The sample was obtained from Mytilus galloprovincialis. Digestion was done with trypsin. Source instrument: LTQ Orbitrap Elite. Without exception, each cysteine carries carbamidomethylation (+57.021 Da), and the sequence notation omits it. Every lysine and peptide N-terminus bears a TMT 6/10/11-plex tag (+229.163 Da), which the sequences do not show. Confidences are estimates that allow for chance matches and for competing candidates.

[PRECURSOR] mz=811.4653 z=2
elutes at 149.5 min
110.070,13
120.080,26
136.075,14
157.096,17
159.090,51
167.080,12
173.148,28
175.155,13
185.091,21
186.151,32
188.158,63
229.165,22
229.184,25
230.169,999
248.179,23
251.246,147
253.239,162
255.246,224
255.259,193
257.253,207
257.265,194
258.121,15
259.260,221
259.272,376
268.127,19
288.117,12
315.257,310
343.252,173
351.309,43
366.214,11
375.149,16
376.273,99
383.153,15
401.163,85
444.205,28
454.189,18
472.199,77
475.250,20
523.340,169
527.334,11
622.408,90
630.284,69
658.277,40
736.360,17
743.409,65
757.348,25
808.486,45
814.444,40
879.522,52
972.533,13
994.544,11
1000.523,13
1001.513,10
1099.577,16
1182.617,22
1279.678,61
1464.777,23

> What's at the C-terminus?
Lysine (K).

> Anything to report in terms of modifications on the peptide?
None to report.

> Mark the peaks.
y(1)+ +K (376.27) | y(2)+ +F (523.34) | y(3)+ +V (622.41) | y(4)+ +W (808.49) | y(5)+ +A (879.52) | y(6)+ +D (994.54) | y(8)+ +ST (1182.62) | y(9)+ +P (1279.68) | b(1)+ +I (343.25) | b(3)+ +PS (527.33) | b(5)+ +TD (743.41) | b(6)+ +A (814.44) | b(7)+ +W (1000.52) | a(1)+ (315.26) | a(7)+ (972.53) | internal TDA (288.12) | internal STDA (375.15) | internal PSTD (401.16) | internal PSTDA (472.20) | internal PSTDAW (658.28) | immonium F (120.08) | immonium W (159.09) | whole tag (230.17)

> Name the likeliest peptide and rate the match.
IPSTDAWVFK
Certainty: 99%